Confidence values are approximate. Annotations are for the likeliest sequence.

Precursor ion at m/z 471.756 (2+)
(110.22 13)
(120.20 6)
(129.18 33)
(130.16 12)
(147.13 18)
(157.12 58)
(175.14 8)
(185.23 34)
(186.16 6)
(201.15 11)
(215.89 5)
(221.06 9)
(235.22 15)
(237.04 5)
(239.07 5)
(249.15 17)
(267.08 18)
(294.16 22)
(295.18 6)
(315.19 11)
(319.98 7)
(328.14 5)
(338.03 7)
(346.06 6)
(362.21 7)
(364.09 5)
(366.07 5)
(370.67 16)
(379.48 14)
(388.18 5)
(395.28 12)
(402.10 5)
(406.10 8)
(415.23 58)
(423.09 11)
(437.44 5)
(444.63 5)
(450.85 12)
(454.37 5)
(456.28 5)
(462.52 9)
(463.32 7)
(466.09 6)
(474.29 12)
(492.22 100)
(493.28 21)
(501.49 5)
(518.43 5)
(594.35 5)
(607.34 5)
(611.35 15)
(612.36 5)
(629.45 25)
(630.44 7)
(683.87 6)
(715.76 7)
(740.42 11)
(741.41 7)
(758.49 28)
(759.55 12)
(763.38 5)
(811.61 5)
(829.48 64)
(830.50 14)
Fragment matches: 147.13 (y1 +K); 294.16 (y2 +F); 395.28 (y3 +T); 492.22 (y4 +P); 629.45 (y5 +H); 315.19 (y5²⁺); 758.49 (y6 +E); 829.48 (y7 +A); 415.23 (y7²⁺); 185.23 (b2 +IA); 129.18 (y1-H2O); 474.29 (y4-H2O); 611.35 (y5-H2O); 740.42 (y6-H2O); 157.12 (a2); 110.22 (H immonium); 120.20 (F immonium); 493.28 (y4 isotope); 630.44 (y5 isotope); 759.55 (y6 isotope); 830.50 (y7 isotope)
Best hit: IAEHPTFK
Probability correct: 0.99
Modified residues: none | Elemental formula: C44H67N11O12 | Theoretical neutral mass: 941.4971 Da | Bond coverage: 7 of 7 | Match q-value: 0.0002 | Observed mass: 941.497 Da

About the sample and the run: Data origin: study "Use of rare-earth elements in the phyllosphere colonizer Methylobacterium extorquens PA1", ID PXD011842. Sample organism: Methylorubrum extorquens PA1. Sample details: strain: PA1; material: bacterial cells; setting: in planta (Arabidopsis thaliana phyllosphere). The digest was prepared with trypsin. MS2 spectra: HCD, acquired on Orbitrap Fusion. Fragment tolerance: 0.5 m/z.